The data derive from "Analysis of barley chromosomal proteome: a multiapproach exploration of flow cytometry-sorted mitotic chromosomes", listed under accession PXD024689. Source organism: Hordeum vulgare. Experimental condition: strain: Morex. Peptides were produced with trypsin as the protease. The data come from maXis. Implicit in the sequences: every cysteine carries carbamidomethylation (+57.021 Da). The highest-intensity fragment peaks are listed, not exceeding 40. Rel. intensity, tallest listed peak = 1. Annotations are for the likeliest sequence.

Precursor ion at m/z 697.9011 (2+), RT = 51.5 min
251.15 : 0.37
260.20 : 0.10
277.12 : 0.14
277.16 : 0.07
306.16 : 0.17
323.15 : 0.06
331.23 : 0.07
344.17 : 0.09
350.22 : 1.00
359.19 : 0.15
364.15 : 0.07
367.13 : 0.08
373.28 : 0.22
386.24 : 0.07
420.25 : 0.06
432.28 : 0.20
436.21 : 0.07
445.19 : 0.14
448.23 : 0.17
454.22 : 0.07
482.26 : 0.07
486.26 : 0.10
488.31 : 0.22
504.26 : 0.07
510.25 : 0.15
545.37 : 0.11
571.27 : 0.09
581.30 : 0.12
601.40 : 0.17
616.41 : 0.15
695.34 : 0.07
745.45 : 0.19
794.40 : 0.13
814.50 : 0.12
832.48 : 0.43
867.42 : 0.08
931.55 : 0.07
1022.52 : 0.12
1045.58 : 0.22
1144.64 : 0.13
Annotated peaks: b3 at 350.22, b2 at 251.15, y3 at 373.28, y9 at 1045.58, y4 at 488.31, y5 at 601.40, b4 at 510.25, int. VCAN at 445.19, b7 at 794.40, y10 at 1144.64, b9 at 1022.52, y7 at 814.50, y2 at 260.20, b6 at 695.34
Best hit: LHVCANVLDLIK (firm, 99%)
Formula: C62H107N17O17S | Calculated monoisotopic mass: 1393.7752 Da | Precursor error: +8.9 ppm | Source protein: Predicted protein (LOC123411511, F2DS02) | Location: 155-166 | Species: Hordeum vulgare